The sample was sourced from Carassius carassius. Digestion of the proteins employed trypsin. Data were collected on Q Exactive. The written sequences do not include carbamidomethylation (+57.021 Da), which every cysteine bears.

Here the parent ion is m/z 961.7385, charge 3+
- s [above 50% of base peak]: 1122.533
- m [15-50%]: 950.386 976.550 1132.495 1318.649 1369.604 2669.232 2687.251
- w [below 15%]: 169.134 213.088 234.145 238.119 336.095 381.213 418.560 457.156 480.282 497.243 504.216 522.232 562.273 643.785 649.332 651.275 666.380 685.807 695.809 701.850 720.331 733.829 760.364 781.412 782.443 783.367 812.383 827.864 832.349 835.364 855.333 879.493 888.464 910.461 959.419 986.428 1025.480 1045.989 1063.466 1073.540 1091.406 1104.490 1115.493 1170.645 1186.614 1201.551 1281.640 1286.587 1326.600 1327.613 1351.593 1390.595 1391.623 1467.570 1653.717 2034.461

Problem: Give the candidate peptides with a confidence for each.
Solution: SYRDEPSDLS[Phospho]PGT[Phospho]PVPDEDSVVFSK
Assignment confidence: almost certain, 99%

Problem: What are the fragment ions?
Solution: 213.09 -> PD internal, 234.15 -> y(2), 336.10 -> PGT[Phospho] internal, 381.21 -> y(3), 457.16 -> PDED internal, 480.28 -> y(4), 504.22 -> b(4)-H2O, 522.23 -> b(4), 643.79 -> b(12)-H3PO4++, 651.28 -> b(5), 666.38 -> y(6), 781.41 -> y(7), 832.35 -> b(15)-H3PO4++, 835.36 -> b(7), 910.46 -> y(8), 950.39 -> b(8), 1025.48 -> y(9), 1063.47 -> b(9), 1122.53 -> y(10), 1132.50 -> b(10)-H3PO4, 1318.65 -> y(12), 1467.57 -> b(13)-H3PO4

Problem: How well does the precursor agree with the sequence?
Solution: Calc. m/z 961.7385, error 0.0 ppm.

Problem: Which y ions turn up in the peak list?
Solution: y2, y3, y4, y6, y7, y8, y9, y10 and y12.

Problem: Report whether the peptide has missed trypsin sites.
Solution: After R3; 1 in total.

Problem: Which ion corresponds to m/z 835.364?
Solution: At m/z 835.364: b(7), corresponding to the first 7 residues (SYRDEPS), charge 1+.